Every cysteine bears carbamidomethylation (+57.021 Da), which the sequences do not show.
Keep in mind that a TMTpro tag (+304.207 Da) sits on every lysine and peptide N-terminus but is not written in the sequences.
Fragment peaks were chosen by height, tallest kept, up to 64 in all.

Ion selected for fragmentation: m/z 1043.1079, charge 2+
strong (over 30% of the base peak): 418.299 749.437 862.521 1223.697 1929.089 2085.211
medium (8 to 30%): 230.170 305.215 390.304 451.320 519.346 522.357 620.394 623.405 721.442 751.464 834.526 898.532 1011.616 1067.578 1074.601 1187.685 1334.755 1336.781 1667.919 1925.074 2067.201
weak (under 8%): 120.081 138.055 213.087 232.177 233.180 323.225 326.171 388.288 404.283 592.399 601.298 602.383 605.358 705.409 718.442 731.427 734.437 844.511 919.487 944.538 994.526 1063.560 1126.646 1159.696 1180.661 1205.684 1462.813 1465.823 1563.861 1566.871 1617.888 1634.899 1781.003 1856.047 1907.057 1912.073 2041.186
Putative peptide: LTTELPDLFQTAK
Certainty: secure
Other candidates: n/a
Modified residues: only the fixed ones | Calculated mass: 2084.2015 Da | Precursor mass error: -0.1 ppm | Matched intensity: 80% | Stretches of unproven order: none
Matched peaks: 120.081 is imm. F; 213.087 is internal-PD; 305.215 is cleaved tag; 326.171 is internal-LPD; 390.304 is a1; 418.299 is b1; 451.320 is y1; 519.346 is b2; 522.357 is y2; 592.399 is a3; 601.298 is internal-PDLFQ; 602.383 is b3-18; 620.394 is b3; 623.405 is y3; 721.442 is a4; 731.427 is b4-18; 734.437 is y4-17; 749.437 is b4; 751.464 is y4; 834.526 is a5; 844.511 is b5-18; 862.521 is b5; 898.532 is y5; 1011.616 is y6; 1074.601 is b7; 1126.646 is y7; 1159.696 is a8; 1187.685 is b8; 1205.684 is y8-18; 1223.697 is y8; 1334.755 is b9; 1336.781 is y9; 1462.813 is b10; 1465.823 is y10; 1563.861 is b11; 1566.871 is y11; 1634.899 is b12; 1667.919 is y12; 2085.211 is precursor

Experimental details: The biological material was derived from Rattus norvegicus. The sample: material: hippocampus; time: young adult (8 weeks old at start); tmt mix: ethanol gavage and water gavage rats; fraction: 11. Protein cleavage by trypsin. What were the spectra measured on? Q Exactive HF.